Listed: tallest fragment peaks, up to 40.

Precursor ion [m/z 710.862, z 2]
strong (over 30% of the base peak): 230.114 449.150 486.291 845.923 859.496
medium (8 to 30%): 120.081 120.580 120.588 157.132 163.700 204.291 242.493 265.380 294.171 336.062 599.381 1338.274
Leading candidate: M[Oxidation]DWLPYIPIEK
Conf.: fairly high, 85%
Elemental formula: C68H101N13O18S
Matched intensity: 48%
Cleavages seen: 4 of 10
Precursor neutral mass: 1419.709 Da
Order taken from the database: M1-W3, P5-Y6, P8-K11
Fragment annotation:
486.29: y4
599.38: y5
859.50: y7
449.15: b3

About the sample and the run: Source species: Arabidopsis thaliana. Recorded for this sample: material: leaf; extract: anti-GFP immunoprecipitate, on-bead tryptic digest. The peptides result from digestion with trypsin. Instrument: LTQ Orbitrap.